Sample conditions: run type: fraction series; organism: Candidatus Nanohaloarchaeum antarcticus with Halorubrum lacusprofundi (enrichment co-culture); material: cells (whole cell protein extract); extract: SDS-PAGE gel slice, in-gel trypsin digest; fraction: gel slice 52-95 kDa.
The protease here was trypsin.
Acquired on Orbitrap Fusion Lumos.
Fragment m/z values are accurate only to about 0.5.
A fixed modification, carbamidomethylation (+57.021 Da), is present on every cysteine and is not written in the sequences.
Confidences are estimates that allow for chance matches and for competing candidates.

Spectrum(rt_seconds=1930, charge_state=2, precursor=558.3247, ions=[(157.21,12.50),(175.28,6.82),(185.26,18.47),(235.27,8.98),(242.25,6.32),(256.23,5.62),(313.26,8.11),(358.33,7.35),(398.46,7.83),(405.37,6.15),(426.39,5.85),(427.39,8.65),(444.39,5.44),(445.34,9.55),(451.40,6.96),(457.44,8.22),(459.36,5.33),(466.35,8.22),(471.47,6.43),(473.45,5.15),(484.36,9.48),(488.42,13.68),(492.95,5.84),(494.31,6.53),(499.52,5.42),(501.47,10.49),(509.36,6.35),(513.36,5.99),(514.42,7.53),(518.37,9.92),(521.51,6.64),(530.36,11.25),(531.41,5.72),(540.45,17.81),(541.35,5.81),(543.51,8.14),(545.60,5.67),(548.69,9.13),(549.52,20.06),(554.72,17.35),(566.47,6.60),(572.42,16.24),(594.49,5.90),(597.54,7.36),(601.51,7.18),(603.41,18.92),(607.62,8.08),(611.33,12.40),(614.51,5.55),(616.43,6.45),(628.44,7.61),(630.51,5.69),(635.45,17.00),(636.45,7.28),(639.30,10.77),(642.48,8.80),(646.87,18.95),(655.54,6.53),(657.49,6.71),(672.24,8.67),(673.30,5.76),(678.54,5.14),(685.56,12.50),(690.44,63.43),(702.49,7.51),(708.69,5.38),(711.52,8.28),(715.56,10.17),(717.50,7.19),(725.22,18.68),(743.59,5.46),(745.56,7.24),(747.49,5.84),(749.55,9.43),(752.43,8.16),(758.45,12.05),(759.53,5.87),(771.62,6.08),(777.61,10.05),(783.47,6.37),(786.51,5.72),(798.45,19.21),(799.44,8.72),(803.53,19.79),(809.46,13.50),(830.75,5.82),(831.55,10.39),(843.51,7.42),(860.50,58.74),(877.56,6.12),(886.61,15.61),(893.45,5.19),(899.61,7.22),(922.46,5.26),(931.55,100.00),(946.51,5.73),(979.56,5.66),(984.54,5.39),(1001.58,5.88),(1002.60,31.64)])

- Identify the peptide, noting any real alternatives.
  - LAAGLSDSLIR (0.99)

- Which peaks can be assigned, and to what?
  - y1, 175.28
- y4, 488.42
- y5, 603.41
- y6, 690.44
- y7, 803.53
- y8, 860.50
- y9, 931.55
- y9^2, 466.35
- y10, 1002.60
- b2, 185.26
- b3, 256.23
- b4, 313.26
- b5, 426.39
- b6, 513.36
- b7, 628.44
- b8, 715.56
- y7-NH3, 786.51
- y8-NH3, 843.51
- y10-H2O, 984.54
- a2 or y1-H2O, 157.21
- p-H2O^2, 549.52

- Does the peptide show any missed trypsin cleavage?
  Zero missed sites.

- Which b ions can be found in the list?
  b2, b3, b4, b5, b6, b7 and b8.

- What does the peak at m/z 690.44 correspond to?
  That's y6 at m/z 690.44, in other words the last 6 residues (SDSLIR), charge 1+.

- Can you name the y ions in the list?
  y1, y4, y5, y6, y7, y8, y9 and y10.